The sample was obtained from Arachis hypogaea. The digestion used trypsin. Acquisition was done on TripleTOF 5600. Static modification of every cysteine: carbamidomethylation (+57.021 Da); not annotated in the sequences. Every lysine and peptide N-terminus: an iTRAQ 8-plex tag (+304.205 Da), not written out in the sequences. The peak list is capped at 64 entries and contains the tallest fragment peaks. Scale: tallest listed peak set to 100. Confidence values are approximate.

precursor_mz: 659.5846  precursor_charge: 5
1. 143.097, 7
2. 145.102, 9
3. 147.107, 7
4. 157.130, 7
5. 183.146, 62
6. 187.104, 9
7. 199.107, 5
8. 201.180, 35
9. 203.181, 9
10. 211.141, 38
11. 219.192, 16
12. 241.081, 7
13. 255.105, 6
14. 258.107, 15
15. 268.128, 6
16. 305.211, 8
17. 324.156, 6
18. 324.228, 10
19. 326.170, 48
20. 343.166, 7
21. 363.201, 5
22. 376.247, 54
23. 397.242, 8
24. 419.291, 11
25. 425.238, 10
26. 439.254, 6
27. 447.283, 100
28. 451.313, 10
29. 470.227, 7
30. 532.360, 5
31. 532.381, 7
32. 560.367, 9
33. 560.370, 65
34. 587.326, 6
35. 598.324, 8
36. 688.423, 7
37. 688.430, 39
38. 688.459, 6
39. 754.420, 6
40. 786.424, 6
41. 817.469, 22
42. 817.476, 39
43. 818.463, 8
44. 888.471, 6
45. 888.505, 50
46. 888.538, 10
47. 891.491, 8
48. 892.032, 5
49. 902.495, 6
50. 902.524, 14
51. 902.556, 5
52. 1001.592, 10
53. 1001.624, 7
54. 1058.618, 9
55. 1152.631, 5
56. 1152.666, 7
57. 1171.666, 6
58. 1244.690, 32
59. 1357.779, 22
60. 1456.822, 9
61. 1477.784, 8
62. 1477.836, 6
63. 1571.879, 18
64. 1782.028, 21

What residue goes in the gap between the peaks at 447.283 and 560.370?
The distance between the peaks is 113.087, which fits the residue mass of leucine or isoleucine (L/I), 113.084.

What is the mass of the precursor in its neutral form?
Neutral mass = 5 × (m/z − 1.00728) = 3292.887 Da.

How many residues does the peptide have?
Length: 25 residues.

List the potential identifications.
* AALQEALSTPILPLDVLADRPPEQK | 0.99

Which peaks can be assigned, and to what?
199.11 is int(TP); 211.14 is int(PI); 258.11 is int(QE); 305.21 is tag ion; 324.16 is int(PPE); 324.23 is int(PIL); 326.17 is int(PLD); 376.25 is b1; 419.29 is a2; 425.24 is int(PLDV); 439.25 is int(LPLD); 447.28 is b2; 451.31 is y1; 532.38 is a3; 560.37 is b3; 587.33 is y7^2; 688.43 is b4; 786.42 is y11^2; 817.47 is b5; 888.51 is b6; 891.49 is y13^2; 902.52 is y5; 1001.59 is b7; 1058.62 is y6; 1171.67 is b9-H2O; 1244.69 is y8; 1357.78 is y9; 1456.82 is y10; 1571.88 is y11; 1782.03 is y13

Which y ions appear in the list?
y1, y5, y6, y7, y8, y9, y10, y11 and y13.

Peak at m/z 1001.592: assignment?
m/z 1001.592 is identified as b7, representing the first 7 residues (AALQEAL), charge 1+.

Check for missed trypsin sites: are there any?
None present.